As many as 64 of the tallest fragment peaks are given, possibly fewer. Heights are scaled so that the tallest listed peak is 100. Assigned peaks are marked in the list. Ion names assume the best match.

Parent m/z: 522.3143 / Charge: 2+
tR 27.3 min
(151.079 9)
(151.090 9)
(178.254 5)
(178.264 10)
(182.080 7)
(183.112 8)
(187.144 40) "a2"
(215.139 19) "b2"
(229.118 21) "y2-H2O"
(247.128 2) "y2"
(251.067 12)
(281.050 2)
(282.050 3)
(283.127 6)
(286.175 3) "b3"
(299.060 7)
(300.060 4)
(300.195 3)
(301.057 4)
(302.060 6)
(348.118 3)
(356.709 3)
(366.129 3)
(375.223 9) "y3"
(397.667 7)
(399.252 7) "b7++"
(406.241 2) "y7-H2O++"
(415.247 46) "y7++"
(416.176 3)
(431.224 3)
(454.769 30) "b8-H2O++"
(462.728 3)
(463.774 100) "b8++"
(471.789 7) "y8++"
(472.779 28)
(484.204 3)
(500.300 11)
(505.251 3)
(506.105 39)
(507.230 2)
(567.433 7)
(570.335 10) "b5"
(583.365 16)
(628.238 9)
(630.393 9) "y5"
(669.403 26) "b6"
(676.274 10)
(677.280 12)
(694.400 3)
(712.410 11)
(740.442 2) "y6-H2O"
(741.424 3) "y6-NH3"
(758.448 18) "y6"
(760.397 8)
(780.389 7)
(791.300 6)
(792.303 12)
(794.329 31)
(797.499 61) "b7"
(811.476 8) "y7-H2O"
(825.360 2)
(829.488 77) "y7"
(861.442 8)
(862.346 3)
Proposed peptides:
1. TLAQRVKEV - 99%
Modifications: none
Elemental formula: C45H82N14O14
Precursor mass error: +0.5 ppm
Intensity explained: 59%
Cleavages seen: 8 of 8
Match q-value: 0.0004
From protein: Lipid droplet-regulating VLDL assembly factor AUP1 (AUP1, Q9Y679)

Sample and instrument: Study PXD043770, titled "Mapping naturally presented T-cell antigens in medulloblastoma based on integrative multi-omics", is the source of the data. The sample under study is from Homo sapiens. Experimental condition: material: brain tumor tissue; clinical group: medulloblastoma; extract: HLA class I immunoprecipitation (W6/32). Measurement was carried out with no protease digestion. The mass spectrometer used was Orbitrap Fusion Lumos, with CID as the fragmentation method.